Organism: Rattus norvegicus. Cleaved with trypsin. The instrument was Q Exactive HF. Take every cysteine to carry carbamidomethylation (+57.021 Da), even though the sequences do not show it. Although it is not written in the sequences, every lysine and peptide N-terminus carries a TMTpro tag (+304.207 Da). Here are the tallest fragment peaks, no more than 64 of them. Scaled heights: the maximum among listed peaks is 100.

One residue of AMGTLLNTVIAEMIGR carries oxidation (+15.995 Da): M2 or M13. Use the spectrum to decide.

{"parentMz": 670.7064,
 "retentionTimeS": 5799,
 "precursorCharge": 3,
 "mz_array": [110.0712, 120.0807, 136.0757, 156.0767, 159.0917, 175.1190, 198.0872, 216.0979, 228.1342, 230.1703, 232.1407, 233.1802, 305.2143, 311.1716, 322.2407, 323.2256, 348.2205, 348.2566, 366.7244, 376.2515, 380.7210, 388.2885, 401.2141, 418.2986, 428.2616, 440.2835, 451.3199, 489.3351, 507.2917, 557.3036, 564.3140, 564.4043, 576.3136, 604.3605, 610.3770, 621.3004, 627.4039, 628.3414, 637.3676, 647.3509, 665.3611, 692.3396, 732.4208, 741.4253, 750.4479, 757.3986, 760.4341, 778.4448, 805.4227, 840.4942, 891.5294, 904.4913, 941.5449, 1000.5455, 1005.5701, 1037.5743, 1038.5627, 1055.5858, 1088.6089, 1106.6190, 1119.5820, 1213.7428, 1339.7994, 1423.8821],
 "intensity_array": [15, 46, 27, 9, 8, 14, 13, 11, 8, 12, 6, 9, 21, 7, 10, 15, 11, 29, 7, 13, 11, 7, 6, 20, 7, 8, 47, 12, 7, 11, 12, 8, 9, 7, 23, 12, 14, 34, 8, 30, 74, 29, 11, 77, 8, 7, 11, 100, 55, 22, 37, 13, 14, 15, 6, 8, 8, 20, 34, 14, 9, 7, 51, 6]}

The modification resides on M13; written in full, AMGTLLNTVIAEM[Oxidation]IGR. Ion evidence (b4 at 665.3611, b5 at 778.4448 and y7 at 805.4227) fits M13, not M2.

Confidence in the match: 0.99
Fragment annotation: 778.4448: b5; 741.4253: y7-CH4SO; 665.3611: b4; 805.4227: y7; 891.5294: b6; 628.3414: y6-CH4SO; 1088.6089: b8-H2O; 647.3509: b4-H2O; 348.2566: a1; 692.3396: y6; 840.4942: y8-CH4SO; 305.2143: tag ion; 1055.5858: y10-CH4SO; 941.5449: y9-CH4SO; 1106.6190: b8; 175.1190: y1; 904.4913: y8; 376.2515: b1; 198.0872: int NT-H2O; 621.3004: y5; 564.3140: b3; 557.3036: y5-CH4SO; 216.0979: int NT; 760.4341: b5-H2O; 1119.5820: y10; 637.3676: a4; 228.1342: int LN; 750.4479: a5; 507.2917: b2; 428.2616: y4-CH4SO; 1005.5701: b7; 232.1407: y2